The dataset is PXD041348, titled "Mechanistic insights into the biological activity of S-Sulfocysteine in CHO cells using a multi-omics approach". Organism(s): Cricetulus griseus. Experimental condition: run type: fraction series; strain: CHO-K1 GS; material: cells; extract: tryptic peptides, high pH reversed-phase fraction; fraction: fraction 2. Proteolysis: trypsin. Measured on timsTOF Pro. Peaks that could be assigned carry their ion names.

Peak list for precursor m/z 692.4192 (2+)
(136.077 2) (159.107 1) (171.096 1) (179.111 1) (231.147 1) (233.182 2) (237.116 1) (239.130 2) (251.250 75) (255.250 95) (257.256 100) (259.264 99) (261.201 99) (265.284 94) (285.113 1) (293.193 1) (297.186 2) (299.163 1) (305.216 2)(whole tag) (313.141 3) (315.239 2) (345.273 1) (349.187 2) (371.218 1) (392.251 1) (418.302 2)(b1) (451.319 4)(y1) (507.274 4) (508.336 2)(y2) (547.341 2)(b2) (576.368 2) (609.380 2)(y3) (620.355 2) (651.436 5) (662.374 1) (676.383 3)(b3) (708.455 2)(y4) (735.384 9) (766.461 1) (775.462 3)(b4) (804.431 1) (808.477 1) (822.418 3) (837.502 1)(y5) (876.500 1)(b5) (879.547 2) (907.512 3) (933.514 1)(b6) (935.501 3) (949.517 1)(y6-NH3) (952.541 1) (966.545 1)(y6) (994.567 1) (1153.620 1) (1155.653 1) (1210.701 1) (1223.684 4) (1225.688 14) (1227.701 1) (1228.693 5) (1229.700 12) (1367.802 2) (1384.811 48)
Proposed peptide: [+304.2071]-LEEVTGK[+304.2071] (confidence 0.90)
Mods: a TMTpro tag on the N-terminus and a TMTpro tag on K7 | Molecular formula: C49[13C]14H108N10[15N]4O19 | Precursor mass error: -2.0 ppm | Backbone bonds with an ion: 6 of 6 | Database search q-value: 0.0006
Probable co-eluting peptide: [+304.2071]-SDLDSLK[+304.2071], charge 2, m/z 693.40; its peaks: 507.274 = b2 | 620.355 = b3 | 651.436 = y3 | 735.384 = b4 | 766.461 = y4 | 822.418 = b5 | 879.547 = y5 | 935.501 = b6 | 994.567 = y6